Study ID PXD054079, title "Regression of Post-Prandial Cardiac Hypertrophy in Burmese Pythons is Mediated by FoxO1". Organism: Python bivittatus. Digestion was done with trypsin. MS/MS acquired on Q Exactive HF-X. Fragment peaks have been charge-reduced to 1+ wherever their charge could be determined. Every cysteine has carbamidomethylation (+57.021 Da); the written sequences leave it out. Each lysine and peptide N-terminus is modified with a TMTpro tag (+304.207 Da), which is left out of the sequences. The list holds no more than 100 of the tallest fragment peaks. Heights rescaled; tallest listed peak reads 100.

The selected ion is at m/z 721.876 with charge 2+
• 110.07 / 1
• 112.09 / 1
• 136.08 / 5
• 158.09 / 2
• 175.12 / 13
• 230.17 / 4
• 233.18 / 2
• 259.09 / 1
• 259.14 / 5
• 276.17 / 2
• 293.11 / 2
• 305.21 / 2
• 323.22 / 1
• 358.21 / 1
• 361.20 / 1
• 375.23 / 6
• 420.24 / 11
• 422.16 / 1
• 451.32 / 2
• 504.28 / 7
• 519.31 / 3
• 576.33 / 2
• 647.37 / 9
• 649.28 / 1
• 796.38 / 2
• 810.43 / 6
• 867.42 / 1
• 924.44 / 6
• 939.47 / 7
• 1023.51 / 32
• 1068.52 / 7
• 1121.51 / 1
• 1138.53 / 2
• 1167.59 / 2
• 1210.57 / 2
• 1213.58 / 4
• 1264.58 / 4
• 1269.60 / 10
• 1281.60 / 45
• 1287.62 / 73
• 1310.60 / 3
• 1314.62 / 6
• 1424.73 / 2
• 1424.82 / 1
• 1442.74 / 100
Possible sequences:
#1 DVGAYEEVTR: 0.99
Mods: only the fixed ones; Intensity explained: 58%; Backbone bonds with an ion: 9 of 9; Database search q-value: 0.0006; From protein: Nidogen-2 (NID2, A0A9F2WB29); Residues: 153-162; Measured neutral mass: 1441.737 Da; Residues whose order the peaks leave open: none
Identified fragments: 112.09 Imm-R-NH3 | 136.08 Imm-Y | 158.09 y1-NH3 | 175.12 y1 | 259.14 y2-NH3 | 276.17 y2 | 305.21 intact tag | 358.21 y3-NH3 | 375.23 y3 | 420.24 b1 | 422.16 int(YEE) | 504.28 y4 | 519.31 b2 | 576.33 b3 | 647.37 b4 | 796.38 y6 | 810.43 b5 | 867.42 y7 | 924.44 y8 | 939.47 b6 | 1023.51 y9 | 1068.52 b7 | 1167.59 b8 | 1442.74 parent